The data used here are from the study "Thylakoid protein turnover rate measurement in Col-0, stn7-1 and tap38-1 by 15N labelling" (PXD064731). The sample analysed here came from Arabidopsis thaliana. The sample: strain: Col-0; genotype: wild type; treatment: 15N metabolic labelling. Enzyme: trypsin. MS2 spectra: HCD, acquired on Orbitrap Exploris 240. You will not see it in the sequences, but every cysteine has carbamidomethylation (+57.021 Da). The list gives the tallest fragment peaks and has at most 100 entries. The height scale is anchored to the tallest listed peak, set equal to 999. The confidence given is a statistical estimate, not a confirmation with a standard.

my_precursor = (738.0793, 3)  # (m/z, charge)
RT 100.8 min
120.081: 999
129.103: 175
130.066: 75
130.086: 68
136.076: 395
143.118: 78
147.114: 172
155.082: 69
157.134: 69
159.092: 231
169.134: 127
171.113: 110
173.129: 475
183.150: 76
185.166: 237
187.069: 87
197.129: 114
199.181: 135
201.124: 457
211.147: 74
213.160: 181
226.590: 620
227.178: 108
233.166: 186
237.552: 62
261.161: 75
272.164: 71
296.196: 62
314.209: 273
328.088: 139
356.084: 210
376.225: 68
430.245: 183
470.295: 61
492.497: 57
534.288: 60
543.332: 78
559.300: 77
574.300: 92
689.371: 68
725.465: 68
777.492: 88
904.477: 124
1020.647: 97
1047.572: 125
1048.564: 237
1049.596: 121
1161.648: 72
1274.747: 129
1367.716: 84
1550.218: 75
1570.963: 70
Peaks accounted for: 120.081 -> Imm-F | 136.076 -> Imm-Y | 185.166 -> a2 | 1048.564 -> y9 | 159.092 -> Imm-W | 430.245 -> y3 | 213.160 -> b2 | 129.103 -> y1-H2O | 147.114 -> y1 | 1049.596 -> b10 | 1367.716 -> y12 | 543.332 -> y4 | 272.164 -> y4 2+ | 376.225 -> b3 | 130.086 -> y1-NH3
Candidate sequences:
* LVYVSALVFGDASSFLLPWK | 90%
Calculated mass: 2211.1980 Da; Cleavages seen: 8 of 19; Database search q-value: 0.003